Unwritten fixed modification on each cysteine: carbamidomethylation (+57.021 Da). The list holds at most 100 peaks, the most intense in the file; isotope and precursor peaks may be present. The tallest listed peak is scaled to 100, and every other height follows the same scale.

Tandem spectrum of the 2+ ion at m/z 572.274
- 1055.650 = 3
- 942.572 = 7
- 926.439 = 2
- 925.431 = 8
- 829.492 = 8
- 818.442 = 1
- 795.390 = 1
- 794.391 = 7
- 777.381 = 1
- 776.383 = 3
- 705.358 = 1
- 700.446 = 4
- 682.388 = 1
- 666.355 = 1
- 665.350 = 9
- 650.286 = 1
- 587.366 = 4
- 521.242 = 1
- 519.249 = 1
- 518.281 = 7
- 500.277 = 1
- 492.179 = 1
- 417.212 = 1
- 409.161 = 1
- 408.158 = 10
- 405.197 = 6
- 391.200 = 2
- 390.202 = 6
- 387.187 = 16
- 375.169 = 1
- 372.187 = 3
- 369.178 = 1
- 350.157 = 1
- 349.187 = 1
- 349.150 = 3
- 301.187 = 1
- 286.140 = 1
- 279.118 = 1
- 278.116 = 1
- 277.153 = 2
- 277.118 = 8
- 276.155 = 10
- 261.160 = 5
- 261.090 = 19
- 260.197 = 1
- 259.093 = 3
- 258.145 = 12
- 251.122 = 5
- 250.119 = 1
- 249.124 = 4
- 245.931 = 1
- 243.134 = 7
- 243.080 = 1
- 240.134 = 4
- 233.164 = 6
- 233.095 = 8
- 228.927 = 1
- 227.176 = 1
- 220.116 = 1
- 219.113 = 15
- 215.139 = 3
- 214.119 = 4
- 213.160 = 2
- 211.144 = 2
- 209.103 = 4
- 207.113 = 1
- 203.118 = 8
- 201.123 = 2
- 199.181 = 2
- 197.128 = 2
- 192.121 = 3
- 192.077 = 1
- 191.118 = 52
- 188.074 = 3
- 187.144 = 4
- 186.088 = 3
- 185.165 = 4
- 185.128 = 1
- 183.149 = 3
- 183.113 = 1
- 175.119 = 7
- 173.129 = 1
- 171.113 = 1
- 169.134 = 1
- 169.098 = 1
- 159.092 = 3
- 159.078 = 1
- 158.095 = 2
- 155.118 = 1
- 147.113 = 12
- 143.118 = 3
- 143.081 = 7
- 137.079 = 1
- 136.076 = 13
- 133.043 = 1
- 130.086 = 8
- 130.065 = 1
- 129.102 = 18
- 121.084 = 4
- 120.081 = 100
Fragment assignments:
147.113 y1
276.155 y2
405.197 y3
518.281 y4
665.350 y5
794.391 y6
925.431 y7
219.113 b2
129.102 y1-H2O
130.086 y1-NH3
258.145 y2-H2O
387.187 y3-H2O
776.383 y6-H2O
191.118 a2
215.139 int. LE-CO
233.095 int. ME-CO
233.164 int. FL-CO
243.080 int. ME-H2O
243.134 int. LE
249.124 int. EF-CO
251.122 int. FM-CO
259.093 int. EE
261.090 int. ME
261.160 int. FL
277.118 int. EF
279.118 int. FM
390.202 int. EFL
408.158 int. FME
521.242 int. MEFL
120.081 imm(F)
121.084 imm(F)+i
192.121 a2+i
220.116 b2+i
409.161 int. FME+i
666.355 y5+i
777.381 y6-H2O+i
795.390 y6+i
926.439 y7+i
Peptide: AFMEFLEEK [99%]
Modifications: none | Molecular formula: C53H78N10O16S | Monoisotopic mass: 1142.5318 Da | Share of listed intensity explained: 72% | Bond coverage: 7 of 8 | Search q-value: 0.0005 | Protein match: Phosphonopyruvate decarboxylase, putative (TDE_1414, Q73MU3) | Protein positions: 368-376 | Protein's organism: Treponema denticola | Order not fixed by the main ion series: A1-F2
Looks chimeric with: AAAVANYLIELGVQKR [z=3] - b2 143.081, y1 175.119, b3 214.119, y6 700.446, y7 829.492, y8 942.572, y9 1055.650

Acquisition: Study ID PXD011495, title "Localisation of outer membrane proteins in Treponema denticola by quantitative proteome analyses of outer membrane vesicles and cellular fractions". The analysed material came from Treponema denticola ATCC 35405. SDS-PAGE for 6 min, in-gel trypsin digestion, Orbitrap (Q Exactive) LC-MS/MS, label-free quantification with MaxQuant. Experimental condition: strain: ATCC 35405. The digesting enzyme was trypsin. The spectra were recorded on Q Exactive.